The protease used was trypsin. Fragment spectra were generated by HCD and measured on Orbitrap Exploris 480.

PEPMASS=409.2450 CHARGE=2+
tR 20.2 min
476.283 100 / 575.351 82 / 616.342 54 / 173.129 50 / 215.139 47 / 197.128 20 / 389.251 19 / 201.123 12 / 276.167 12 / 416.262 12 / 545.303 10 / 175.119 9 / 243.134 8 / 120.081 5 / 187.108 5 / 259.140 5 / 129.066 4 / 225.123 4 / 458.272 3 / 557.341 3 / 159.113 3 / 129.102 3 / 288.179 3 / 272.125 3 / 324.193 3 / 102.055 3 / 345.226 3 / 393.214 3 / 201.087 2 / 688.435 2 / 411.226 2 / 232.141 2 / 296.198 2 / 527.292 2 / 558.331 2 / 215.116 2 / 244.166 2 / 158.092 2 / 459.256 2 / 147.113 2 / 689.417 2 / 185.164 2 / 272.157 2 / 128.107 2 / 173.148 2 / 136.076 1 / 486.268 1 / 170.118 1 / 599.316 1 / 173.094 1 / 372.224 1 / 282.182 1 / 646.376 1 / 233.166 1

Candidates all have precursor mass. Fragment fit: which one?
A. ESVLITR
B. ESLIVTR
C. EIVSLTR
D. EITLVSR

Answer: C (EIVSLTR).

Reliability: confident
Peak annotations: {"a1": 102.055, "y1-NH3": 158.092, "int. VS-CO": 159.113, "int. SL-CO": 173.129, "y1": 175.119, "int. VS": 187.108, "int. SL": 201.123, "a2": 215.139, "b2-H2O": 225.123, "b2": 243.134, "y2-NH3": 259.140, "y2": 276.167, "y5²⁺": 288.179, "b3-H2O": 324.193, "y3-NH3": 372.224, "y3": 389.251, "b4-H2O": 411.226, "y4-H2O": 458.272, "y4-NH3": 459.256, "y4": 476.283, "y5-H2O": 557.341, "y5-NH3": 558.331, "y5": 575.351, "y6": 688.435}